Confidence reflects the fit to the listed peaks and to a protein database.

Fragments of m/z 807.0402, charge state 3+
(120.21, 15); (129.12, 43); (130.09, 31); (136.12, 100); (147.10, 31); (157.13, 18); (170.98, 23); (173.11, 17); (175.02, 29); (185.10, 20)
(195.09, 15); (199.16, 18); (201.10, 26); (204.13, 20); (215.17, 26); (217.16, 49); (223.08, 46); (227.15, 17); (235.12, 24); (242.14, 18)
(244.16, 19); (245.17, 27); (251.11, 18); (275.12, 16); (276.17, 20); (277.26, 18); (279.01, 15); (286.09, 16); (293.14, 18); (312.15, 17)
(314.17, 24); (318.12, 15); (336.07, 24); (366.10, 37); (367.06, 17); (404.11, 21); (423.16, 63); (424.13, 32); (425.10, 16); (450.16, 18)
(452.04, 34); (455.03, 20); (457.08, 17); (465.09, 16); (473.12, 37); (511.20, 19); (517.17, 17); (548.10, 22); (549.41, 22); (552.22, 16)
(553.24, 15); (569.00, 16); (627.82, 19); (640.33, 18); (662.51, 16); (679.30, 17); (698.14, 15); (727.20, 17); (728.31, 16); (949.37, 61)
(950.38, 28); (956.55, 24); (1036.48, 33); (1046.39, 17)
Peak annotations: nothing assigned
Peptide matches: not identified
Neutral mass: 2418.099 Da

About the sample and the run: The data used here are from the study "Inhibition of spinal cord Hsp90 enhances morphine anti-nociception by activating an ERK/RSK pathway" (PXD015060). The sample analysed here came from Mus musculus. Sample conditions: material: spinal cord lysate; extract: SDS-PAGE gel slice, in-gel trypsin digest. Instrument used: Orbitrap Fusion Lumos. Fragment masses are of low resolution, good to about 0.5 m/z.